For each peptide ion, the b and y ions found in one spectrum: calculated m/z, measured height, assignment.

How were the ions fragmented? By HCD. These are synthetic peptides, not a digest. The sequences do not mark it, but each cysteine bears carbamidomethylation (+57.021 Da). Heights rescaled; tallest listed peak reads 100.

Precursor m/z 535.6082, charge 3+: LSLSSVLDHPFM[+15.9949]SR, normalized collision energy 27
• 201.123;36 <b2>
• 314.207;1 <b3>
• 327.157;2 <y5^2>
• 395.687;5 <y6^2>
• 401.239;2 <b4>
• 453.200;3 <y7^2>
• 509.742;10 <y8^2>
• 559.277;10 <y9^2>
• 602.793;35 <y10^2>
• 646.309;99 <y11^2>
• 653.308;14 <y5>
• 702.851;100 <y12^2>
• 746.367;83 <y13^2>
• 790.366;6 <y6>
• 905.393;4 <y7>
• 1018.477;3 <y8>

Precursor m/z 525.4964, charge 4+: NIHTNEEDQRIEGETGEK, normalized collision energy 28
• 147.113;5 <y1>
• 217.616;3 <y4^2>
• 228.134;2 <b2>
• 290.646;2 <b5^2>
• 333.177;8 <y3>
• 355.167;7 <b6^2>
• 365.193;4 <b3>
• 419.688;2 <b7^2>
• 434.225;18 <y4>
• 466.241;3 <b4>
• 509.762;8 <y9^2>
• 563.267;6 <y5>
• 573.791;65 <y10^2>
• 580.284;8 <b5>
• 619.281;8 <b10^2>
• 620.289;18 <y6>
• 624.617;16 <y16^3>
• 631.305;100 <y11^2>
• 662.312;7 <y17^3>
• 675.823;1 <b11^2>
• 695.826;38 <y12^2>
• 709.326;17 <b6>
• 749.331;6 <y7>
• 760.347;10 <y13^2>
• 768.856;2 <b13^2>
• 817.369;2 <y14^2>
• 833.377;3 <b14^2>
• 838.369;2 <b7>
• 862.415;2 <y8>
• 867.892;5 <y15^2>

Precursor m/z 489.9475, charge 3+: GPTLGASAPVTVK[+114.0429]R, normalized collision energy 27
• 155.081;9 <b2>
• 175.119;6 <y1>
• 256.129;18 <b3>
• 258.666;3 <y3^2>
• 309.190;9 <y4^2>
• 369.213;4 <b4>
• 407.251;77 <y6^2>
• 417.257;21 <y2>
• 426.235;1 <b5>
• 442.769;7 <y7^2>
• 486.285;3 <y8^2>
• 497.272;3 <b6>
• 516.325;25 <y3>
• 521.804;2 <y9^2>
• 550.315;8 <y10^2>
• 584.304;5 <b7>
• 606.857;4 <y11^2>
• 617.373;100 <y4>
• 655.341;31 <b8>
• 657.380;3 <y12^2>
• 716.441;22 <y5>
• 752.394;2 <b9>
• 813.494;58 <y6>
• 851.462;4 <b10>
• 884.531;4 <y7>
• 971.563;3 <y8>
• 1099.622;3 <y10>

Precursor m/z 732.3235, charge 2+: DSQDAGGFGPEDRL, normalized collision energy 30
• 132.102;5 <y1>
• 203.066;8 <b2>
• 288.203;16 <y2>
• 331.125;11 <b3>
• 403.230;15 <y3>
• 446.152;21 <b4>
• 517.189;13 <b5>
• 629.325;20 <y5>
• 686.347;74 <y6>
• 833.415;27 <y7>
• 890.437;35 <y8>
• 947.458;100 <y9>
• 1018.495;39 <y10>
• 1133.522;40 <y11>

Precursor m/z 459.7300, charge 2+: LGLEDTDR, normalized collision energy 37
• 171.113;27 <b2>
• 175.119;60 <y1>
• 284.197;3 <b3>
• 290.146;6 <y2>
• 391.194;72 <y3>
• 506.221;52 <y4>
• 635.263;68 <y5>
• 748.347;28 <y6>
• 805.369;100 <y7>

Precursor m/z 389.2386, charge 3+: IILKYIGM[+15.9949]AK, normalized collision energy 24
• 147.113;6 <y1>
• 218.150;4 <y2>
• 227.175;22 <b2>
• 349.681;1 <y6^2>
• 413.728;35 <y7^2>
• 422.207;23 <y4>
• 470.270;100 <y8^2>
• 526.812;75 <y9^2>
• 535.291;17 <y5>
• 631.418;4 <b5>
• 698.354;67 <y6>
• 826.449;16 <y7>
• 939.533;2 <y8>

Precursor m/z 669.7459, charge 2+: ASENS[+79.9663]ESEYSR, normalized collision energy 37
• 159.076;17 <b2>
• 175.119;19 <y1>
• 262.151;35 <y2>
• 288.119;2 <b3>
• 402.162;4 <b4>
• 425.214;55 <y3>
• 554.257;34 <y4>
• 641.289;100 <y5>
• 770.332;32 <y6>
• 1051.373;2 <y8>

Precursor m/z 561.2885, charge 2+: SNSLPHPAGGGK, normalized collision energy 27
• 147.113;1 <y1>
• 202.082;15 <b2>
• 289.114;30 <b3>
• 312.167;2 <y7^2>
• 318.177;3 <y4>
• 360.693;12 <y8^2>
• 389.214;1 <y5>
• 402.198;6 <b4>
• 417.235;4 <y9^2>
• 460.751;10 <y10^2>
• 486.267;27 <y6>
• 517.773;4 <y11^2>
• 623.326;5 <y7>
• 636.310;8 <b6>
• 720.379;100 <y8>
• 804.400;2 <b8>
• 833.463;6 <y9>
• 920.495;11 <y10>
• 975.464;1 <b11>